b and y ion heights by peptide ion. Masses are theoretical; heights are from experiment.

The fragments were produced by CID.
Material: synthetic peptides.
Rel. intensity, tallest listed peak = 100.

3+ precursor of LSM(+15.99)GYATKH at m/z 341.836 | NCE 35
156.077,10 [y1]  193.113,2 [y3++]  201.123,9 [b2]  228.632,2 [y4++]
284.172,1 [y2]  310.164,1 [y5++]  385.219,4 [y3]  405.180,1 [b4]
412.192,54 [y7++]  434.715,2 [b8++]  455.708,100 [y8++]  456.257,62 [y4]
568.244,2 [b5]  676.341,2 [y6]

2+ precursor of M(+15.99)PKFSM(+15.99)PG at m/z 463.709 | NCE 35
173.092,61 [y2]  245.095,2 [b2]  320.127,4 [y3]  373.190,3 [b3]
377.667,15 [b6++]  390.191,7 [y7++]  407.159,6 [y4]  426.193,5 [b7++]
520.259,2 [b4]  554.228,2 [y5]  607.291,3 [b5]  682.323,3 [y6]
754.326,100 [b6]  779.376,3 [y7]

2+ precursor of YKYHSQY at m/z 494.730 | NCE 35
182.081,14 [y1]  267.619,3 [y4++]  292.166,10 [b2]  310.140,5 [y2]
340.164,4 [b5++]  349.151,3 [y5++]  397.172,9 [y3]  404.193,100 [b6++]
413.198,26 [y6++]  455.229,6 [b3]  534.231,11 [y4]  592.288,26 [b4]
679.320,10 [b5]  697.294,10 [y5]  807.378,8 [b6]  825.389,2 [y6]